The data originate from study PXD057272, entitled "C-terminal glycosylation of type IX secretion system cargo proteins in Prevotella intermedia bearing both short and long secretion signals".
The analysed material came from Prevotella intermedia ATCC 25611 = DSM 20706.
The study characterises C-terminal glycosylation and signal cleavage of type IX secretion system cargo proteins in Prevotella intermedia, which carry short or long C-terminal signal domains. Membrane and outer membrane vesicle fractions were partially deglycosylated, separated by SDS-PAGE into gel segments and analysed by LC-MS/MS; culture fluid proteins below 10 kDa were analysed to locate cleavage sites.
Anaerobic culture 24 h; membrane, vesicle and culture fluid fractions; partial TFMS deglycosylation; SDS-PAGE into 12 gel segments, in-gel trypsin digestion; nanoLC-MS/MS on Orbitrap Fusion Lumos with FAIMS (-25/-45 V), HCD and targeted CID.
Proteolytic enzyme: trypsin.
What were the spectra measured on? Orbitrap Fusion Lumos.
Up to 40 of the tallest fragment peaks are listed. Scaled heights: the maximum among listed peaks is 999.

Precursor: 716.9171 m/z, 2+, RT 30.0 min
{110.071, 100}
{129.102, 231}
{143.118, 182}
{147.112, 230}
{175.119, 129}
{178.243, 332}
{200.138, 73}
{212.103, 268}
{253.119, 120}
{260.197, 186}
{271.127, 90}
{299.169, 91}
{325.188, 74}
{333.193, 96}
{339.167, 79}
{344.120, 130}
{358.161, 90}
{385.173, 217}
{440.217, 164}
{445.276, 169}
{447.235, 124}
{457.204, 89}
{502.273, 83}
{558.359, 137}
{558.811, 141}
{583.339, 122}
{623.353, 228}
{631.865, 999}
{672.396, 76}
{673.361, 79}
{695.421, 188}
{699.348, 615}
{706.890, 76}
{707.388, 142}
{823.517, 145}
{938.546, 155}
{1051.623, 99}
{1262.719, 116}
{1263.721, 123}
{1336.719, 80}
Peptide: GLPNLDKHIANLK
Certainty: 99%
Not ruled out: none
Chemical formula: C64H109N19O18
Theoretical neutral mass: 1431.8198 Da
Explained intensity: 58%
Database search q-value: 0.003
Protein: Formate--tetrahydrofolate ligase (fhs, A0A2D3NBK1)
Taxon: Prevotella intermedia
Measured neutral mass: 1431.820 Da
Peak identities:
m/z 147.112: y1
m/z 260.197: y2
m/z 445.276: y4
m/z 558.359: y5
m/z 695.421: y6
m/z 823.517: y7
m/z 938.546: y8
m/z 1051.623: y9
m/z 583.339: y10++
m/z 1262.719: y11
m/z 631.865: y11++
m/z 129.102: y1-H2O
m/z 623.353: y11-NH3++
m/z 143.118: a2
m/z 212.103: internal-PN
m/z 299.169: internal-IAN
m/z 325.188: internal-LPN
m/z 440.217: internal-PNLD
m/z 110.071: H immonium
m/z 1263.721: y11 isotope